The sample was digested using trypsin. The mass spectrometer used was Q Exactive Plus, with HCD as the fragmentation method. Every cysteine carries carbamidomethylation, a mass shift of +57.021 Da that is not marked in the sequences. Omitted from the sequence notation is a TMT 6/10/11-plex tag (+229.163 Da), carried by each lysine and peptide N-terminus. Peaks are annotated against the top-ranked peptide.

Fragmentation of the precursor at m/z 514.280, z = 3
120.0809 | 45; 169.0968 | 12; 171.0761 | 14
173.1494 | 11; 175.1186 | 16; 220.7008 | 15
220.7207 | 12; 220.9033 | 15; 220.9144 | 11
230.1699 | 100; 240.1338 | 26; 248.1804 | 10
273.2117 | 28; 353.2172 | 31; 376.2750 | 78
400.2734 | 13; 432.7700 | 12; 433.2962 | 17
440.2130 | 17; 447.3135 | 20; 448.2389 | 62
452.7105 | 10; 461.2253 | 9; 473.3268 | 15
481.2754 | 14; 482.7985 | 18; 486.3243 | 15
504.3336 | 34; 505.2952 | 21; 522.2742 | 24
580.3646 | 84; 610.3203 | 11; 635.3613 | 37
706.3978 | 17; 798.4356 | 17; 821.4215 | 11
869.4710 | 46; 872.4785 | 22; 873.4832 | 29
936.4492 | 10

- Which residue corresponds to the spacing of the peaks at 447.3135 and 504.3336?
  The gap comes to 57.0201. The residue that fits is glycine (G), residue mass 57.0215.

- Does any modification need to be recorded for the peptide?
  No, nothing to report.

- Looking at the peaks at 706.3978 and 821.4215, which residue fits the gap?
  Spacing 115.0237 -> aspartate (D), residue mass 115.0269.

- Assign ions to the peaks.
  y1 +K 376.28, y2 +A 447.31, y3 +G 504.33, b2 +EY 522.27, b3 +L 635.36, b4 +A 706.40, b5 +D 821.42, b6 +D 936.45, y3-H2O 486.32, cleaved tag 230.17

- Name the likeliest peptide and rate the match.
  EYLADDTGAK
How sure: 99%

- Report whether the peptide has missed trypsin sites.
  It has none.